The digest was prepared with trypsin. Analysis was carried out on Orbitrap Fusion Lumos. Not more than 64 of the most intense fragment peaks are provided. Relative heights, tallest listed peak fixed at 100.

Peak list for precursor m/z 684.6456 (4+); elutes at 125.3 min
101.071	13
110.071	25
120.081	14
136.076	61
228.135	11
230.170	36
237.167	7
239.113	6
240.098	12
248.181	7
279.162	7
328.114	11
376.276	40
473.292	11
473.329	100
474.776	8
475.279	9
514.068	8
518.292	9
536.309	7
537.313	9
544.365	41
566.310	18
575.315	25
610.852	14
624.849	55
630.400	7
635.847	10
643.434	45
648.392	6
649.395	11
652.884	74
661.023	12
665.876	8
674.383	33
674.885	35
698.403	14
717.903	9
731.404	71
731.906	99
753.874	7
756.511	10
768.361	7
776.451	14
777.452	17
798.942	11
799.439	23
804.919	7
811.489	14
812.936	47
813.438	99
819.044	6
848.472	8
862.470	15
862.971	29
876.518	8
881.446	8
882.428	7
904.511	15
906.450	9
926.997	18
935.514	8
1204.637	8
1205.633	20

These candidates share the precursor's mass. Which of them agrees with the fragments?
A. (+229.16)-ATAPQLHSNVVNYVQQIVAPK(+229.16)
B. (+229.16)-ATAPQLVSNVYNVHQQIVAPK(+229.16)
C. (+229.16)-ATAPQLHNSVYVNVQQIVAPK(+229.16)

A ((+229.16)-ATAPQLHSNVVNYVQQIVAPK(+229.16)).

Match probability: 0.99
Fragment ions: y1 at 376.276, y2 at 473.329, y2(2+) at 237.167, y3 at 544.365, y4 at 643.434, y5 at 756.511, b3 at 473.292, b5 at 698.403, b6 at 811.489, b7(2+) at 474.776, b8(2+) at 518.292, b9(2+) at 575.315, b10(2+) at 624.849, b11(2+) at 674.383, b12(2+) at 731.404, b13(2+) at 812.936, b14(2+) at 862.470, b9-18(2+) at 566.310, b11-17(2+) at 665.876, internal VQ at 228.135, immonium Q at 101.071, immonium H at 110.071, immonium Y at 136.076, intact tag at 230.170, b7(2+) isotope at 475.279, b11(2+) isotope at 674.885, b12(2+) isotope at 731.906, b14(2+) isotope at 862.971